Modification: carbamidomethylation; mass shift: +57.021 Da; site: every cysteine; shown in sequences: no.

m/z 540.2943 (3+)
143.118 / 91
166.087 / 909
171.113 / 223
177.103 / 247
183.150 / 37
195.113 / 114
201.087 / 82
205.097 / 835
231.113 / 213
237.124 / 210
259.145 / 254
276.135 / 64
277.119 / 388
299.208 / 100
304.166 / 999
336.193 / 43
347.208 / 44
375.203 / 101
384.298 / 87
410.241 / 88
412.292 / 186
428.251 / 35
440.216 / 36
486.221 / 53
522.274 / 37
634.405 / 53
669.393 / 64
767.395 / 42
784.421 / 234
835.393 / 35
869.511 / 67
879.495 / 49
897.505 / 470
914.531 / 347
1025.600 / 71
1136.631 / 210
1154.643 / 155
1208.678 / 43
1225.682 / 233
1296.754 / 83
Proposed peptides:
1. KGLIQEDLKEAVEF - 99%
Elemental formula: C73H119N17O24 | Calculated monoisotopic mass: 1617.8614 Da | Intensity explained: 49% | Backbone bonds with an ion: 9 of 13 | Species: Caenorhabditis elegans | Neutral mass: 1617.861 Da | Residues the ladder does not order: K1-L3, Q5-E6, V12-E13
Peaks accounted for:
- 166.087: y1
- 299.208: b3
- 412.292: b4
- 669.393: b6
- 784.421: b7
- 897.505: b8
- 1025.600: b9
- 1154.643: b10
- 1225.682: b11
- 277.119: y2-H2O
- 767.395: b7-NH3
- 879.495: b8-H2O
- 1136.631: b10-H2O
- 384.298: a4
- 869.511: a8
- 143.118: internal-GL-CO
- 171.113: internal-GL
- 201.087: internal-EA
- 428.251: internal-KEAV
- 486.221: internal-IQED

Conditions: The sample analysed here came from Caenorhabditis elegans. Sample details: strain: syp-4::ha(ie29); gfp::cosa-1(meIs8); genotype: HA-tagged SYP-4, GFP-tagged COSA-1; material: meiotic nuclei from germline; time: young adult (48 hours after L1); medium: peptone-enriched nematode growth medium with E. coli OP50; treatment: bait: anti-HA antibody (SYP-4::HA); extract: anti-HA immunoprecipitation, in-gel digestion. The protein sample was treated with chymotrypsin for digestion.